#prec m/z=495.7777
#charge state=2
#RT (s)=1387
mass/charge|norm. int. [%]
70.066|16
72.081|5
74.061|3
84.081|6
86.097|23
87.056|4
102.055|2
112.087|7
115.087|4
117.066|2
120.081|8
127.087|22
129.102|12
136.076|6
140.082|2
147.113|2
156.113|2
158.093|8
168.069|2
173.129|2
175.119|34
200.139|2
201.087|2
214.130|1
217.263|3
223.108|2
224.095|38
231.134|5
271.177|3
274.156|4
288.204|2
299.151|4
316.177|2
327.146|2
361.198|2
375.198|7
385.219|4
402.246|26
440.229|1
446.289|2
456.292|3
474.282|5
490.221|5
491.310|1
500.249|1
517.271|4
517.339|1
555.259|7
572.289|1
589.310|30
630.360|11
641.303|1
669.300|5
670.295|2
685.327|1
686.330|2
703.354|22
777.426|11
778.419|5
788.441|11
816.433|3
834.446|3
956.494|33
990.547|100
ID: [Carbamidomethyl]-RFIDNLR
Confidence: medium
Observed mass: 989.541 Da
Annotated peaks:
- Imm-L/I, 86.097
- Imm-N, 87.056
- Imm-R-NH3, 112.087
- Imm-F, 120.081
- y1-NH3, 158.093
- y1, 175.119
- b1, 214.130
- y2-NH3, 271.177
- y2, 288.204
- b2, 361.198
- y3-NH3, 385.219
- y3, 402.246
- a3, 446.289
- b3, 474.282
- y4-NH3, 500.249
- y4, 517.271
- b4-NH3, 572.289
- b4, 589.310
- y5, 630.360
- b5-NH3, 686.330
- b5, 703.354
- y6, 777.426
- a6, 788.441
- b6, 816.433
- prec, 990.547

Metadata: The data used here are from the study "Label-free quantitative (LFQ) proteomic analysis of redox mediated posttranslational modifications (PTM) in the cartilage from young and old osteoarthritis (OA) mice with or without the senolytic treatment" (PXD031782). Source species: Mus musculus. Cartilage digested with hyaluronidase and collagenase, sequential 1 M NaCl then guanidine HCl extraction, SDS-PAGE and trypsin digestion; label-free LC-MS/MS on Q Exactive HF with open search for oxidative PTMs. Conditions of this sample: strain: C57BL/6; material: knee joint cartilage; health: osteoarthritis (anterior cruciate ligament transection). The peptides come from proteins digested with trypsin. The mass spectrometer was Q Exactive HF.